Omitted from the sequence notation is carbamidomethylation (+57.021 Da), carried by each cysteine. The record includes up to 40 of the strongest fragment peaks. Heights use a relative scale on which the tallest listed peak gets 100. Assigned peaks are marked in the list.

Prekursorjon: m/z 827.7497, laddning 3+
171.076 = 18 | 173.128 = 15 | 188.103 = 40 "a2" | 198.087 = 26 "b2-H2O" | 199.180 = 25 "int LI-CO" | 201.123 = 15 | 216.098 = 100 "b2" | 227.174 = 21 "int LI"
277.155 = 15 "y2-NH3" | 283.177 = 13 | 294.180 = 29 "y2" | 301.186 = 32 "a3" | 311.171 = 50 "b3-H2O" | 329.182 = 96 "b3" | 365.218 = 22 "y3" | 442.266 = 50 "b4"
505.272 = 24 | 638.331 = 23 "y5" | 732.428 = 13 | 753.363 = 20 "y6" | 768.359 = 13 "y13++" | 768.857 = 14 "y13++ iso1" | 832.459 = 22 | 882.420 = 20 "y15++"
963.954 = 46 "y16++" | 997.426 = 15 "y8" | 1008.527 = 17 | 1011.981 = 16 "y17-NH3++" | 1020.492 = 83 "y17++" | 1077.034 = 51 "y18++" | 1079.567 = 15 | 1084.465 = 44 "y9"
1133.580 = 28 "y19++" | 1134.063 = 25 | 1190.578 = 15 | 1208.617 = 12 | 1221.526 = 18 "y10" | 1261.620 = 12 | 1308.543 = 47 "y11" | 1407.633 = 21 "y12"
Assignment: NTLIIYLDKVSHSEDDCLAFK (prob. 99%)
Modifications: only the fixed ones
Monoisotopic mass: 2480.2257 Da
Intensity explained: 82%
Protein: Complement C3 (C3, P01024)
Position in protein: 1442-1462
Protein's organism: Homo sapiens
Neutral mass: 2480.227 Da

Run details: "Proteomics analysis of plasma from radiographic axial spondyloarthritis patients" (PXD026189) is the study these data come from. Origin (species): Homo sapiens. The protease used was trypsin. MS used: Q Exactive HF.